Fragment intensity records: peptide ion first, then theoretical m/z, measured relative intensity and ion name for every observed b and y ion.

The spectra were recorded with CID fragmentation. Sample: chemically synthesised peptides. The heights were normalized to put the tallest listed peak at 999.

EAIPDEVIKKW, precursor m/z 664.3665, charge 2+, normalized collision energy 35
201.087 40 (b2)
205.097 20 (y1)
314.171 40 (b3)
333.192 60 (y2)
401.745 10 (y6^2)
459.258 10 (y7^2)
461.287 60 (y3)
498.274 30 (b9^2)
507.785 500 (y8^2)
526.251 50 (b5)
562.322 170 (b10^2)
564.327 120 (y9^2)
574.371 80 (y4)
599.845 90 (y10^2)
655.293 999 (b6)
673.440 30 (y5)
754.362 40 (b7)
802.482 80 (y6)
867.446 30 (b8)
917.509 30 (y7)
995.541 80 (b9)
1014.562 300 (y8)
1123.636 30 (b10)
1127.646 20 (y9)

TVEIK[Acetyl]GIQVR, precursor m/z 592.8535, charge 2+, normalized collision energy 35
175.119 50 (y1)
201.123 110 (b2)
274.187 150 (y2)
330.166 190 (b3)
371.732 90 (y6^2)
402.246 579 (y3)
428.274 90 (y7^2)
443.250 140 (b4)
492.795 589 (y8^2)
515.330 110 (y4)
542.330 20 (y9^2)
572.352 999 (y5)
613.356 280 (b5)
670.377 60 (b6)
742.457 480 (y6)
783.461 250 (b7)
855.541 320 (y7)
911.520 130 (b8)
984.584 420 (y8)
1010.588 190 (b9)

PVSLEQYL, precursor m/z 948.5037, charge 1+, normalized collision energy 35
284.160 30 (b3)
295.165 30 (y2)
397.245 60 (b4)
423.224 70 (y3)
526.287 330 (b5)
552.266 30 (y4)
654.346 559 (b6)
665.350 30 (y5)
752.383 80 (y6)
817.409 999 (b7)